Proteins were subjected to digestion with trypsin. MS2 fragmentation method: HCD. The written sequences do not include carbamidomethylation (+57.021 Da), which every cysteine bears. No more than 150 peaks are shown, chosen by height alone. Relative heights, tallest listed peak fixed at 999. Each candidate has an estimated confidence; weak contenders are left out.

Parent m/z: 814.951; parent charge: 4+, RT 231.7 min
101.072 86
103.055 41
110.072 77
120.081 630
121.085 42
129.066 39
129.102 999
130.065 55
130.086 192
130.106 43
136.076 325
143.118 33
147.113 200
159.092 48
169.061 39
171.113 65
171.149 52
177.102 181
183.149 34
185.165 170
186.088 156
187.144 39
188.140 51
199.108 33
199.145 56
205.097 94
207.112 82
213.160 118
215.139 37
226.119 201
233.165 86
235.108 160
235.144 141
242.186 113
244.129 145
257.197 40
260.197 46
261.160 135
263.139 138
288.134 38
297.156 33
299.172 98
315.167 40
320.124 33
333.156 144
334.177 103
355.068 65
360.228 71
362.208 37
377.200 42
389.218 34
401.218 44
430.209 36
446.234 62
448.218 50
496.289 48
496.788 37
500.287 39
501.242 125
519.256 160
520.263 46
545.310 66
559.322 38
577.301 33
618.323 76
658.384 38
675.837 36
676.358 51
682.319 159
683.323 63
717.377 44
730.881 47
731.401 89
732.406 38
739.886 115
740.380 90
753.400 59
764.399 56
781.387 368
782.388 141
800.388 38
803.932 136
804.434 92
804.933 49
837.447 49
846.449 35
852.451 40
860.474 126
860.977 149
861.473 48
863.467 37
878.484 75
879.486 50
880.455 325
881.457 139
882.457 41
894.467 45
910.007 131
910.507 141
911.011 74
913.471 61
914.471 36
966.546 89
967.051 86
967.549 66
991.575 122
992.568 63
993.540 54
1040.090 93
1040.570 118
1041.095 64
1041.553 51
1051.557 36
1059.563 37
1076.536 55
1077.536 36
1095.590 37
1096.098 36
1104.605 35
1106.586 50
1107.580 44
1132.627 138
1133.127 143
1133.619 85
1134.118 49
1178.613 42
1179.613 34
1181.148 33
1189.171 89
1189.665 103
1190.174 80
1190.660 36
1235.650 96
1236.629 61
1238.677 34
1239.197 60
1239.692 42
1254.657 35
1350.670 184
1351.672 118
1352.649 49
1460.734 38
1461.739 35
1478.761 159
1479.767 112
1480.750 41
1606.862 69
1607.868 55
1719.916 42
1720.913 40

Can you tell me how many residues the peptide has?
Residues: 27.

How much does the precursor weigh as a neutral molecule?
The calculation (m/z − 1.00728) × 4 returns 3255.775 Da.

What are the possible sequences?
GFDKAYVVLGQFLVLKKDEDLFREWLK (confidence 0.99)

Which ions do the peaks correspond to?
- Imm-Q, 101.072
- Imm-F, 120.081
- Imm-F iso1, 121.085
- y(1)-H2O+, 129.102
- y(1)-NH3+, 130.086
- y(1)-H2O+ iso1, 130.106
- Imm-Y, 136.076
- internal-LG-CO, 143.118
- y(1)+, 147.113
- Imm-W, 159.092
- internal-LG, 171.113
- internal-VV-CO, 171.149
- a(2)+, 177.102
- internal-VL-CO, 185.165
- internal-GQ, 186.088
- internal-VV, 199.145
- b(2)+, 205.097
- internal-AY-CO, 207.112
- internal-VL, 213.160
- internal-FL-CO, 233.165
- internal-AY, 235.108
- internal-YV-CO, 235.144
- y(2)-H2O+, 242.186
- internal-DK, 244.129
- internal-KK, 257.197
- y(2)+, 260.197
- internal-FL, 261.160
- internal-YV, 263.139
- internal-LGQ, 299.172
- internal-DKA, 315.167
- b(3)+, 320.124
- internal-GQF, 333.156
- internal-AYV, 334.177
- internal-FLV, 360.228
- internal-YVV, 362.208
- internal-QFL, 389.218
- b(4)-H2O+, 430.209
- b(4)+, 448.218
- y(7)++, 496.289
- y(7)++ iso1, 496.788
- b(5)-H2O+, 501.242
- b(5)+, 519.256
- b(5)+ iso1, 520.263
- y(9)++, 618.323
- y(10)++, 675.837
- b(6)+, 682.319
- b(6)+ iso1, 683.323
- y(11)-H2O++, 730.881
- y(11)++, 739.886
- b(7)+, 781.387
- b(7)+ iso1, 782.388
- y(12)++, 803.932
- y(12)++ iso1, 804.434
- y(12)++ iso2, 804.933
- y(13)++, 860.474
- y(13)++ iso1, 860.977
- y(13)++ iso2, 861.473
- y(6)+, 878.484
- y(6)+ iso1, 879.486
- b(8)+, 880.455
- b(8)+ iso1, 881.457
- b(8)+ iso2, 882.457
- y(14)++, 910.007
- y(14)++ iso1, 910.507
- y(14)++ iso2, 911.011
- y(15)++, 966.546
- y(15)++ iso1, 967.051
- y(15)++ iso2, 967.549
- y(7)+, 991.575
- b(9)+, 993.540
- y(16)++, 1040.090
- y(17)-NH3++, 1095.590
- y(17)-NH3++ iso1, 1096.098
- y(8)+, 1106.586
- y(8)+ iso1, 1107.580
- y(18)++, 1132.627
- y(18)++ iso1, 1133.127
- b(11)+, 1178.613
- b(11)+ iso1, 1179.613
- b(21)-H2O++, 1181.148
- y(19)++, 1189.171
- y(19)++ iso1, 1189.665
- y(19)++ iso2, 1190.174
- y(9)+, 1235.650
- y(10)+, 1350.670
- y(10)+ iso1, 1351.672
- y(11)+, 1478.761
- y(11)+ iso1, 1479.767
- y(12)+, 1606.862
- y(12)+ iso1, 1607.868
Another precursor seems to contribute: NEADRTLIYITLYISECLKK [z=3] - y(6)+ 764.399, b(7)+ 800.388, b(8)+ 913.471, b(9)+ 1076.536